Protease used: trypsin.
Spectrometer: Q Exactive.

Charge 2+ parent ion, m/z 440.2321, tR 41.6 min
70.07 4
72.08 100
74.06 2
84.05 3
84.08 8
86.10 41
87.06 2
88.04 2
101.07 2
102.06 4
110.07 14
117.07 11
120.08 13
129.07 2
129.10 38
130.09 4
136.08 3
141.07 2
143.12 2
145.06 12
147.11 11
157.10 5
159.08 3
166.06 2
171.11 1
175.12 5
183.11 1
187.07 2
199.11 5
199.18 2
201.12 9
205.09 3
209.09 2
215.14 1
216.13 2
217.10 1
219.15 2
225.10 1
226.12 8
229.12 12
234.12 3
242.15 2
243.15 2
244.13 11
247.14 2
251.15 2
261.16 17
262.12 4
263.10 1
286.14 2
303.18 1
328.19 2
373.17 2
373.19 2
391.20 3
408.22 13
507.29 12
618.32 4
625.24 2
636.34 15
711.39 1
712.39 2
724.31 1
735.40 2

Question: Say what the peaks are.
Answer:
  147.11 y(1) +K
  261.16 y(2) +N
  408.22 y(3) +F
  507.29 y(4) +V
  636.34 y(5) +E
  735.40 y(6) +V
  145.06 b(2) +SG
  244.13 b(3) +V
  373.17 b(4) +E
  129.10 y(1)-H2O
  130.09 y(1)-NH3
  243.15 y(2)-H2O
  391.20 y(3)-NH3
  618.32 y(5)-H2O
  226.12 b(3)-H2O
  117.07 a(2)
  216.13 a(3)
  157.10 internal GV
  201.12 internal VE-CO
  219.15 internal VF-CO
  229.12 internal VE
  234.12 internal FN-CO
  247.14 internal VF
  262.12 internal FN
  286.14 internal GVE
  328.19 internal VEV
  72.08 imm V
  84.05 imm E-H2O
  84.08 imm K-NH3
  87.06 imm N
  102.06 imm E
  120.08 imm F

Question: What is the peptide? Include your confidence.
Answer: SGVEVFNK
Match probability: 0.99

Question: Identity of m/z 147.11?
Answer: The signal at m/z 147.11 corresponds to y(1), namely the last residue (K), charge 1+.

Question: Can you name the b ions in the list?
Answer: b2, b3 and b4.